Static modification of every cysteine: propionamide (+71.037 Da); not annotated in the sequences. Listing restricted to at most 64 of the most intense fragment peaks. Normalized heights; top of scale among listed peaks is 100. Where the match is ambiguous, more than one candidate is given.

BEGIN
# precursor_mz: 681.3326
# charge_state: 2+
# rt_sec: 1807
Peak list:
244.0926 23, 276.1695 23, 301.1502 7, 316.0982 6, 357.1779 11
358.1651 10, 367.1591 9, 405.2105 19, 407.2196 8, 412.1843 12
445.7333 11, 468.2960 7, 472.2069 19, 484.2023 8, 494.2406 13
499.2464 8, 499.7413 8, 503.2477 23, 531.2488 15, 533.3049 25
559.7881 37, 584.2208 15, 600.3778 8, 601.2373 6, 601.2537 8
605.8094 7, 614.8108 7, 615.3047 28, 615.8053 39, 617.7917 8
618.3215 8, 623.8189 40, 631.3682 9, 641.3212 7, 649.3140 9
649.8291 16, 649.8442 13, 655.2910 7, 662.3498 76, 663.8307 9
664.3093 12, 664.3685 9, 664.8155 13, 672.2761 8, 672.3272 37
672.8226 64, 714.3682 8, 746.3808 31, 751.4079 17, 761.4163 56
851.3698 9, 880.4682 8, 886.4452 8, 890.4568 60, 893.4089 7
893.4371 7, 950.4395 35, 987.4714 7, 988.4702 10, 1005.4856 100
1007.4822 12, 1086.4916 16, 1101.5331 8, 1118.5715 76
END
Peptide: DQLDEVEKETR
Est. probability: 0.99
Monoisotopic mass: 1360.6470 Da; Mass error: +2.6 ppm; Share of listed intensity explained: 69%; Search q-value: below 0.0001; Protein's organism: Homo sapiens; Neutral mass: 1360.651 Da; Order not shown by the fragments: T10-R11
Assignments: b2 (244.09), y2 (276.17), b3 (357.18), y3 (405.21), y7²⁺ (445.73), b4 (472.21), y8-H2O²⁺ (494.24), y8²⁺ (503.25), y4 (533.30), y9²⁺ (559.79), b5-NH3 (584.22), b5 (601.25), y10-H2O²⁺ (614.81), y10-NH3²⁺ (615.30), y10-NH3²⁺ M+1 (615.81), y10²⁺ (623.82), y5 (662.35), precursor-H2O²⁺ (672.33), precursor-NH3²⁺ (672.82), y6 (761.42), y7 (890.46), y8-H2O (987.47), y8-NH3 (988.47), y8 (1005.49), b9 (1086.49), y9-NH3 (1101.53), y9 (1118.57)

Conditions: The specimen is from Homo sapiens. Digestion: trypsin. Run on timsTOF Pro.